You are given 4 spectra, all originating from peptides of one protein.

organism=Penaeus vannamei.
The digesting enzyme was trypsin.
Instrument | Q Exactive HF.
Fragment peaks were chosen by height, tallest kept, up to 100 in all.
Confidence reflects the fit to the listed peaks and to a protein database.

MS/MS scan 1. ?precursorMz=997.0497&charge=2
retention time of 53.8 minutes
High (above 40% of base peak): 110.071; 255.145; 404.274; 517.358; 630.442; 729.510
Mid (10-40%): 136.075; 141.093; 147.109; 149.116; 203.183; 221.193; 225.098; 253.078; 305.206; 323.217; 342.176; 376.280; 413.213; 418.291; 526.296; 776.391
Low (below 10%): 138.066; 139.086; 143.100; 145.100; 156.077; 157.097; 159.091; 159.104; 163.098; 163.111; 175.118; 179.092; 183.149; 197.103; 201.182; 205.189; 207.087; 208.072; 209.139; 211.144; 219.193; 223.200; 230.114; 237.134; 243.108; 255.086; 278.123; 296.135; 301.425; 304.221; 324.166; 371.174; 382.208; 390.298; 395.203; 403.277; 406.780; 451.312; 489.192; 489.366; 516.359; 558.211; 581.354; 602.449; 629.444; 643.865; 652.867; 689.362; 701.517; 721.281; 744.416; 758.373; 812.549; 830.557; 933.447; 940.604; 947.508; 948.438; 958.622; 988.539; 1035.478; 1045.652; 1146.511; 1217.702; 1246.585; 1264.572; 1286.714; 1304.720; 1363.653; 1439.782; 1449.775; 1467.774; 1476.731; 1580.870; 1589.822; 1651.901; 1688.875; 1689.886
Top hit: [iTRAQ8plex]-VLLVTQSGDSYLASHV
Reliability: very strong
Peak labels: 255.145 = y2 +HV, 342.176 = y3 +S, 413.213 = y4 +A, 526.296 = y5 +L, 689.362 = y6 +Y, 776.391 = y7 +S, 948.438 = y9 +GD, 1035.478 = y10 +S, 1264.572 = y12 +TQ, 1363.653 = y13 +V, 1476.731 = y14 +L, 1589.822 = y15 +L, 404.274 = b1 +[iTRAQ8plex]-V, 517.358 = b2 +L, 630.442 = b3 +L, 729.510 = b4 +V, 830.557 = b5 +T, 958.622 = b6 +Q, 1045.652 = b7 +S, 1217.702 = b9 +GD, 1304.720 = b10 +S, 1467.774 = b11 +Y, 1580.870 = b12 +L, 1651.901 = b13 +A, 237.134 = y2-H2O, 324.166 = y3-H2O, 395.203 = y4-H2O, 758.373 = y7-H2O, 1146.511 = y11-NH3, 1246.585 = y12-H2O, 812.549 = b5-H2O, 940.604 = b6-H2O, 1286.714 = b10-H2O, 1449.775 = b11-H2O, 376.280 = a1, 489.366 = a2, 602.449 = a3, 701.517 = a4, 988.539 = parent-NH3(2+), 197.103 = internal SH-CO, 207.087 = internal SH-H2O, 225.098 = internal SH, 230.114 = internal TQ, 278.123 = internal ASH-H2O, 296.135 = internal ASH, 110.071 = imm(H), 136.075 = imm(Y)

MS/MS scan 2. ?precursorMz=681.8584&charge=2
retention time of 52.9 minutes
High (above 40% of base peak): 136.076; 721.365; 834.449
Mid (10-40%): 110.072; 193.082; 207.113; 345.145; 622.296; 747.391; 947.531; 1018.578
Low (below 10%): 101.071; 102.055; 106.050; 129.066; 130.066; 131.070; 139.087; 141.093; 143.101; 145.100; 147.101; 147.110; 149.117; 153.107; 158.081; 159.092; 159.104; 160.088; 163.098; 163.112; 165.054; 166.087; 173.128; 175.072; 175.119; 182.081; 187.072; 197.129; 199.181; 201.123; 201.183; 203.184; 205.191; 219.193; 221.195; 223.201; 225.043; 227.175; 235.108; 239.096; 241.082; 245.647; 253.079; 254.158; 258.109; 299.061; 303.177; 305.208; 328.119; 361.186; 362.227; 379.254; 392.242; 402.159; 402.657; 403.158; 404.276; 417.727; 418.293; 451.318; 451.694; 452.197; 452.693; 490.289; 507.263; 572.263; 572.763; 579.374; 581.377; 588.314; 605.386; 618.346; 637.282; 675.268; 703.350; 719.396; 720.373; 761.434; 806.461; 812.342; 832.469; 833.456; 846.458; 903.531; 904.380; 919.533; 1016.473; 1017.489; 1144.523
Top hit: [iTRAQ8plex]-SDDVLLAYY
Reliability: very strong
Peak labels: 182.081 = y1 +Y, 345.145 = y2 +Y, 392.242 = b1 +[iTRAQ8plex]-S, 507.263 = b2 +D, 622.296 = b3 +D, 721.365 = b4 +V, 834.449 = b5 +L, 947.531 = b6 +L, 1018.578 = b7 +A, 703.350 = b4-H2O, 919.533 = a6, 199.181 = internal LL-CO, 207.113 = internal AY-CO, 227.175 = internal LL, 235.108 = internal AY, 136.076 = imm(Y)

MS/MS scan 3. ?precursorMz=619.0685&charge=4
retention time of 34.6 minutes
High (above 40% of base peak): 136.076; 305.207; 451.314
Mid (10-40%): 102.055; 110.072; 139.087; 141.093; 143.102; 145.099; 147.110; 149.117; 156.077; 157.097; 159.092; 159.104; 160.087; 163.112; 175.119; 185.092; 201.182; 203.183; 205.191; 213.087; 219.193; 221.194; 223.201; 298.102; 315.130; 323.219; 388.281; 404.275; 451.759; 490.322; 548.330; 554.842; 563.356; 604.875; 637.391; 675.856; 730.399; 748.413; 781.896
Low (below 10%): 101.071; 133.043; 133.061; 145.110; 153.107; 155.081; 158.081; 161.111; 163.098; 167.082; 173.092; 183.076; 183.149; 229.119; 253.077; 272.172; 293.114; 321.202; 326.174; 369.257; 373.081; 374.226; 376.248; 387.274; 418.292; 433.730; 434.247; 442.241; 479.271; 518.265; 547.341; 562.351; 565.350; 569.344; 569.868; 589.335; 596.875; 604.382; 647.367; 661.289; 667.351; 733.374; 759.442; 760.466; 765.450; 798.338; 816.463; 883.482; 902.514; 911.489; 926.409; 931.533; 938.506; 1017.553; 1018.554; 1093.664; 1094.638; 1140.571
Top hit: EADK[iTRAQ8plex]YPDLGYDHQWK[iTRAQ8plex]
Reliability: very strong
Peak labels: 451.314 = y1 +K[iTRAQ8plex], 637.391 = y2 +W, 765.450 = y3 +Q, 902.514 = y4 +H, 451.759 = y4(2+), 1017.553 = y5 +D, 675.856 = y8(2+) +LGY, 733.374 = y9(2+) +D, 781.896 = y10(2+) +P, 748.413 = b4, 911.489 = b5 +Y, 667.351 = y8-NH3(2+), 183.076 = b2-H2O, 298.102 = b3-H2O, 730.399 = b4-H2O, 102.055 = a1, 173.092 = a2, 883.482 = a5, 101.071 = imm(Q), 110.072 = imm(H), 136.076 = imm(Y), 159.092 = imm(W)

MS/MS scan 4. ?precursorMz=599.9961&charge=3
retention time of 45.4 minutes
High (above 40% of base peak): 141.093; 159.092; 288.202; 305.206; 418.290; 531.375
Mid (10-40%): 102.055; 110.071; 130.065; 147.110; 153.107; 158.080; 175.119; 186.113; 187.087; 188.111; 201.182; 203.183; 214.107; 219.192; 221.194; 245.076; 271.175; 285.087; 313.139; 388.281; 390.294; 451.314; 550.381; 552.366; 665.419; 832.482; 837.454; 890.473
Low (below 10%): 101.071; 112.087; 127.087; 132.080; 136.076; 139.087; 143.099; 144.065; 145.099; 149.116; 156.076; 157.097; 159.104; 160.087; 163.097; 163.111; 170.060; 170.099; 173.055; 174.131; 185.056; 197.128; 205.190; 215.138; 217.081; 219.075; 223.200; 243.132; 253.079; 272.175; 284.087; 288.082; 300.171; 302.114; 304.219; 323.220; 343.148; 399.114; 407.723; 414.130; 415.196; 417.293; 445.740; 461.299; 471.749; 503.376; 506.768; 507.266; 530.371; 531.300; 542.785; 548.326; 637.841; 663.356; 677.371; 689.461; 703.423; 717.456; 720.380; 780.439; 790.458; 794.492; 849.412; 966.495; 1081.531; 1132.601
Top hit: [iTRAQ8plex]-ILWDEGDDK[iTRAQ8plex]V
Reliability: very strong
Peak labels: 550.381 = y2 +K[iTRAQ8plex]V, 665.419 = y3 +D, 780.439 = y4 +D, 837.454 = y5 +G, 966.495 = y6 +E, 1081.531 = y7 +D, 418.290 = b1 +[iTRAQ8plex]-I, 531.375 = b2 +L, 717.456 = b3 +W, 832.482 = b4 +D, 390.294 = a1, 503.376 = a2, 689.461 = a3, 288.082 = internal GDD, 415.196 = internal LWD, 663.356 = internal DDK[iTRAQ8plex], 720.380 = internal GDDK[iTRAQ8plex], 102.055 = imm(E), 159.092 = imm(W)

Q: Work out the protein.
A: Putative peroxisomal N(1)-acetyl-spermine/spermidine oxidase-like isoform X1 (C7M84_021663, A0A423U8D3).

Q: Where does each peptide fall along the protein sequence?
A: SDDVLLAYY (151-159), EADKYPDLGYDHQWK (211-225), ILWDEGDDKV (253-262), VLLVTQSGDSYLASHV (262-277).

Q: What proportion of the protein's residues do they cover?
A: 10% of the protein: 49 of 493 residues.